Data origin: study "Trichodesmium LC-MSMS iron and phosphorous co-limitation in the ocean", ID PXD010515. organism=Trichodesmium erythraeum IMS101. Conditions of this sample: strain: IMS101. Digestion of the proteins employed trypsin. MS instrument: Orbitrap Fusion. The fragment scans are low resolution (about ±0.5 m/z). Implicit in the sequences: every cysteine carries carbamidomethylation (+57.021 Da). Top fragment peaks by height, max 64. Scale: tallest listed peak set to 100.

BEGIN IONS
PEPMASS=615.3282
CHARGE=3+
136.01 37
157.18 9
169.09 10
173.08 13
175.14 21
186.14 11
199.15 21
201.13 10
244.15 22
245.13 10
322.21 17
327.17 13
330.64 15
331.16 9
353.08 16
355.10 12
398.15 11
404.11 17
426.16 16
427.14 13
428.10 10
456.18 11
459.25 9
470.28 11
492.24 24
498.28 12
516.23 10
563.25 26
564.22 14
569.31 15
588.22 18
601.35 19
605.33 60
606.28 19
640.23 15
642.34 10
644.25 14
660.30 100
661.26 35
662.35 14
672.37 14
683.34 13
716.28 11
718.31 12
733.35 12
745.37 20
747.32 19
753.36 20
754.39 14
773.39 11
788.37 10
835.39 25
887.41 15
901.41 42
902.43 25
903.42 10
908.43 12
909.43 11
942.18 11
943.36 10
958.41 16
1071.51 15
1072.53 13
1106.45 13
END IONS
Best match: KAWEWSVALLPASTER
How sure: high
Error: -0.0 ppm
Matched intensity: 31%
Cleavages seen: 8 of 15
Protein match: Phosphoribosylformylglycinamidine synthase subunit PurL (purL, Q111N1)
Protein positions: 388-403
Order taken from the database: K1-S6, S13-E15
Labelled peaks: 175.14: y1 | 330.64: y6++ | 492.24: y4 | 563.25: y5 | 642.34: y6-H2O | 660.30: y6 | 661.26: y6 isotope | 683.34: b5-H2O | 773.39: y7 | 788.37: b6 | 835.39: b15++ | 887.41: b7 | 958.41: b8 | 1071.51: b9 | 1072.53: b9 isotope